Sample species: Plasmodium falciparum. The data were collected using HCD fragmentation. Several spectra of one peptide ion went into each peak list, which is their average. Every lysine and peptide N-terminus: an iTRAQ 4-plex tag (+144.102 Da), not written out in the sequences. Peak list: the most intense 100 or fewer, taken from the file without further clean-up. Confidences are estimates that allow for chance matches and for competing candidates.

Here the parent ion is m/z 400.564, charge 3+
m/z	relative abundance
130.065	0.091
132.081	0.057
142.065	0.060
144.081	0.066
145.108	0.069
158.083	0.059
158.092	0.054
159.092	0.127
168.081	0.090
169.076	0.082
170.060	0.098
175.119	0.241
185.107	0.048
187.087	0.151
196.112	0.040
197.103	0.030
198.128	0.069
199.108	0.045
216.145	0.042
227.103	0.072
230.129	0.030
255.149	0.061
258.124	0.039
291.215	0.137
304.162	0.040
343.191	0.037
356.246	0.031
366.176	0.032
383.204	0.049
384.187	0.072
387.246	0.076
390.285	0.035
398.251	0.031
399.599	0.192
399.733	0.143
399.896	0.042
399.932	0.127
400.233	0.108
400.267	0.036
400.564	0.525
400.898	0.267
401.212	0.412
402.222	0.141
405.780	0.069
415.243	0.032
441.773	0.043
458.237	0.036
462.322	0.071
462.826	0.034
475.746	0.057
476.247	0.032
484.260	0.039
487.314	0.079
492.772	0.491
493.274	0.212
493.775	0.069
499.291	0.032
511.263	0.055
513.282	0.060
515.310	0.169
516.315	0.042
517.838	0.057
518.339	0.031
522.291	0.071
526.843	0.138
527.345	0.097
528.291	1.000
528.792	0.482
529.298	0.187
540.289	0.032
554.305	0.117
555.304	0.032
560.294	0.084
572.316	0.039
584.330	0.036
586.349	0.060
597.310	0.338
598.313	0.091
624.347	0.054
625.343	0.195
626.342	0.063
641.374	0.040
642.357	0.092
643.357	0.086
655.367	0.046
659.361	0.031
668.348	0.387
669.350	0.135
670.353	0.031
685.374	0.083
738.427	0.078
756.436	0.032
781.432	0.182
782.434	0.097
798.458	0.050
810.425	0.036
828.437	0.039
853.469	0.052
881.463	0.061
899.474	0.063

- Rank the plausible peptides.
  AWLAGRPER
Assignment confidence: 0.99

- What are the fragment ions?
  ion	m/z
tag ion	145.108
y1-NH3	158.092
Imm-W	159.092
y1	175.119
b1	216.145
y2	304.162
y6++	343.191
y3-H2O	383.204
y3-NH3	384.187
int(LAGR)	398.251
precursor+++	400.564
precursor+++ iso1	400.898
b2	402.222
y8-NH3++	484.260
a3	487.314
y8++	492.772
y8++ iso1	493.274
y8++ iso2	493.775
b8++	513.282
b3	515.310
b3 iso1	516.315
y4-NH3	540.289
b4	586.349
y5-NH3	597.310
y5-NH3 iso1	598.313
y6-NH3	668.348
y6-NH3 iso1	669.350
y6-NH3 iso2	670.353
y6	685.374
y7	798.458

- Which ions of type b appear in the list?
  b1, b2, b3, b4 and b8.

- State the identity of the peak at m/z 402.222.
  Identity of m/z 402.222: b2 - the first 2 residues (AW), charge 1+.